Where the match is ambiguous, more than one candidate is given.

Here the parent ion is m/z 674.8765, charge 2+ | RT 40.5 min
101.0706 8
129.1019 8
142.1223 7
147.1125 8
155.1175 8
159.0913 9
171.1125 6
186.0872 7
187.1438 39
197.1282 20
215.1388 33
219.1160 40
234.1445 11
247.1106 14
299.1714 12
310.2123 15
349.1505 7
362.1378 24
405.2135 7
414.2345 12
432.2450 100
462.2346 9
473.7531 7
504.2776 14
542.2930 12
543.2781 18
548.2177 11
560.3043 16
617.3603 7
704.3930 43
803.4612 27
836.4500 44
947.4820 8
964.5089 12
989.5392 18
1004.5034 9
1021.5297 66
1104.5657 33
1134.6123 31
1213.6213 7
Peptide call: LTLGQYLQPTSK - near certain
Modified residues: none
Formula: C61H101N15O19
Mass error: -1.0 ppm
Cleavages seen: 8 of 11
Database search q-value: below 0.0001
Explained peaks:
101.0706 8 immonium Q
129.1019 8 y1-H2O
142.1223 7 none
147.1125 8 y1
155.1175 8 none
159.0913 9 none
171.1125 6 internal LG
186.0872 7 internal GQ
187.1438 39 a2
197.1282 20 b2-H2O
215.1388 33 b2
219.1160 40 none
234.1445 11 y2
247.1106 14 none
299.1714 12 internal LGQ
310.2123 15 b3-H2O
349.1505 7 internal GQY
362.1378 24 none
405.2135 7 internal QYL
414.2345 12 y4-H2O
432.2450 100 y4
462.2346 9 internal LGQY
473.7531 7 y8-H2O(2+)
504.2776 14 none
542.2930 12 y5-H2O
543.2781 18 y5-NH3
548.2177 11 none
560.3043 16 y5
617.3603 7 none
704.3930 43 none
803.4612 27 none
836.4500 44 y7
947.4820 8 y8-NH3
964.5089 12 y8
989.5392 18 none
1004.5034 9 y9-NH3
1021.5297 66 y9
1104.5657 33 none
1134.6123 31 y10
1213.6213 7 none
Probably co-isolated: M[+15.9949]VDWVSLTQQK [z=2] - 247.1106: b2; 362.1378: b3; 504.2776: y4; 548.2177: b4; 617.3603: y5; 704.3930: y6; 803.4612: y7; 989.5392: y8; 1104.5657: y9

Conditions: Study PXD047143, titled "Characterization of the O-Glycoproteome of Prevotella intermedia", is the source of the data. The sample was prepared from Prevotella intermedia ATCC 25611 = DSM 20706. Experimental condition: strain: ATCC 25611. The protein sample was treated with trypsin for digestion. Data acquired on Orbitrap Fusion Lumos.